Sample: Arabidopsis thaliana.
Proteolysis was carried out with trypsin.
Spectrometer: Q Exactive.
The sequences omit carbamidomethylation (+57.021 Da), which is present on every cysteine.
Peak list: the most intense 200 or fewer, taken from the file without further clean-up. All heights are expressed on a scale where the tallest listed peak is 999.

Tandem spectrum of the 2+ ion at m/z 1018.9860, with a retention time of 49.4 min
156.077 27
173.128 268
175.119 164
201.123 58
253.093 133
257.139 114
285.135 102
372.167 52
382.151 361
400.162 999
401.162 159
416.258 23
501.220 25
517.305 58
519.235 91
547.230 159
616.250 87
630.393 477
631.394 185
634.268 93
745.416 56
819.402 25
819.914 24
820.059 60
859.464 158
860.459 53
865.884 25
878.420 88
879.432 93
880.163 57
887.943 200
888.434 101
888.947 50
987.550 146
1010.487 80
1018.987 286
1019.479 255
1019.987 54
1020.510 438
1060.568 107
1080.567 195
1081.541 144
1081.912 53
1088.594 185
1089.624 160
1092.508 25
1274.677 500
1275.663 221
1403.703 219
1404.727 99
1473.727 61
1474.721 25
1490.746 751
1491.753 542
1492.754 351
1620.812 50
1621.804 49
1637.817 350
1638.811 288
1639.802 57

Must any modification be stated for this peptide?
None to report.

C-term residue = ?
Arginine, i.e. R.

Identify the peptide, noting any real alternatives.
FDHFSEGETKNDLTGLAR (confidence 99%)

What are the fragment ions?
175.119: y1
253.093: internal DH
257.139: internal HF-CO
285.135: internal HF
372.167: a3
382.151: b3-H2O
400.162: b3
401.162: b3 M+1
416.258: y4
517.305: y5
519.235: a4
547.230: b4
616.250: b5-H2O
630.393: y6
631.394: y6 M+1
634.268: b5
745.416: y7
819.402: y15++
859.464: y8
879.432: y16-NH3++
887.943: y16++
987.550: y9
1010.487: parent-NH3++
1018.987: parent++
1088.594: y10
1274.677: y12
1403.703: y13
1473.727: y14-NH3
1474.721: y14-NH3 M+1
1490.746: y14
1491.753: y14 M+1
1492.754: y14 M+2
1620.812: y15-NH3
1621.804: y15-NH3 M+1
1637.817: y15
1638.811: y15 M+1
1639.802: y15 M+2